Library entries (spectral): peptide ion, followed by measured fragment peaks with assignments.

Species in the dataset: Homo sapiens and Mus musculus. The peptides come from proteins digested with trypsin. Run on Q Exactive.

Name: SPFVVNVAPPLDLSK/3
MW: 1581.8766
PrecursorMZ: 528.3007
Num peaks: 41
101.071 68
102.056 53
110.072 390
120.081 708 Imm-F
126.056 46
129.103 549 y1-H2O
130.066 53
130.087 218 y1-NH3
135.080 97
136.076 474
143.118 91
147.113 199 y1
159.092 89
173.129 69 internal LS-CO
174.406 50
175.120 162
178.053 50
184.073 49
187.144 268
201.122 61 internal LS
204.136 49
234.145 53 y2
250.119 69
251.151 79
318.058 52
326.170 195 internal PLD
332.161 156 b3
344.197 84 internal PFV
385.226 273 y7 2+
423.224 255 internal PPLD
431.228 213 b4
462.255 65 y4
530.296 175 b5
626.328 65 b6-H2O
627.314 198 b6-NH3
644.341 448 b6
663.403 70
672.389 318 y6
743.408 182 b7
769.447 999 y7
776.487 172
Estimated confidence: 0.99

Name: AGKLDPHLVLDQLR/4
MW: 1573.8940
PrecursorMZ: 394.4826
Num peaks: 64
101.072 163 a2
110.072 430 Imm-H
115.087 108
116.071 148
120.081 207 b3-H2O 2+
129.066 54 b2
129.103 618
130.098 43
136.076 57
144.139 45
147.113 40
158.093 251 y1-NH3
160.043 118
166.063 42
175.119 821 y1
176.020 43
178.054 151
185.165 57
186.124 131 internal GK
195.173 50
197.129 57
200.122 45 y3-NH3 2+
207.125 54 internal PH-CO
209.056 47
210.025 55
210.142 59
227.624 127
235.119 643 internal PH
247.025 108
247.522 44
248.022 60
257.161 56 b3
271.178 40 y2-NH3
287.989 60
288.203 712 y2
288.482 51
346.199 600
348.204 205 internal PHL
352.233 47 b4-H2O
360.196 999 b7 2+
370.246 123 b4
372.188 53
378.213 125
381.225 40
399.236 736 y3-NH3
402.742 123
403.240 126
416.262 337 y3
416.738 741 b8 2+
419.278 41
447.270 260 internal PHLV
452.274 178
466.273 209 b9 2+
467.270 111
485.273 811 b5
496.252 224
514.265 178 y4-NH3
524.247 68
531.292 264 y4
582.327 113 b6
609.331 110
675.375 138
719.386 247 b7
1013.540 48
Estimated confidence: 0.99

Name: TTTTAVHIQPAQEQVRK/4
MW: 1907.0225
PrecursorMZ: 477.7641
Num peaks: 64
101.072 223 Imm-Q
102.055 101 Imm-E
110.072 386 Imm-H
112.076 211
129.103 314 y1-H2O
130.087 999 y1-NH3
131.118 40
136.076 96
147.113 78 y1
157.097 301
159.077 101
169.097 74 internal PA
175.108 720 a2
175.119 75
183.150 75
185.092 252 b2-H2O
200.103 74 internal AQ
203.103 375 b2
212.103 86
223.156 86 internal HI-CO
237.135 41 internal VH
251.151 79 internal HI
256.130 81
257.161 41 y4-NH3 2+
297.156 74 internal QPA
308.172 77 internal AVH
371.204 100
376.209 81
379.209 99 internal HIQ
385.715 81 y6-NH3 2+
402.282 102 y3
408.723 74
409.218 131 internal TAVH
413.217 83
421.728 470
443.496 88
445.251 130 y11 3+
446.240 107
469.758 164 y8-NH3 2+
530.349 162 y4
533.293 42 y9-H2O 2+
533.790 110 y9-NH3 2+
535.635 83 y14 3+
560.317 124
569.649 99
631.352 114
643.339 72
650.372 121
659.384 308 y5
667.369 176 y11 2+
679.354 41
745.400 220
751.417 155
752.420 174 y13 2+
753.402 75
756.423 79
770.415 140 y6-NH3
787.448 272 y6
803.442 79
839.371 88
858.477 77 y7
938.495 77 y8-NH3
955.532 339 y8
1083.584 104 y9
Estimated confidence: 0.99

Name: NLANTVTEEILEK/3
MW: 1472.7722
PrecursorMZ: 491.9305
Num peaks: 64
102.055 154 Imm-E
115.021 105
120.081 240
123.989 65
129.102 247 y1-H2O
130.086 144 y1-NH3
134.993 99
136.075 92
141.102 87
144.047 220
147.112 379 y1
155.117 120
160.042 180
173.128 133 internal TV-CO
175.118 86
176.019 170
178.053 999
183.113 107 internal TV-H2O
186.087 100 internal AN
192.014 79
192.997 54
193.022 78
194.030 113
200.139 619 a2
201.123 110 internal TV
203.102 198 internal TE-CO
210.024 516
213.086 69 internal TE-H2O
215.138 82 internal EI-CO
216.097 309 internal NT
228.134 425 b2
231.097 318 internal TE
240.115 68
240.135 61
243.133 166 internal EI
258.144 231 y2-H2O
259.091 75 internal EE
261.090 195
269.123 144 internal ANT-H2O
276.155 225 y2
287.135 249 internal ANT
299.170 250 b3
356.217 70 internal EIL
360.138 409 internal TEE
372.176 105 internal EEI
382.208 68
389.238 427 y3
403.225 99
413.213 129 b4
445.229 80
455.213 77
459.749 70
473.224 258 internal TEEI
479.223 74
496.249 235 b5-H2O
497.238 149 b5-NH3
502.320 208 y4
514.261 466 b5
613.349 81 y5-H2O
623.337 119
631.364 328 y5
722.404 106
760.404 226 y6
861.452 845 y7
Estimated confidence: 0.99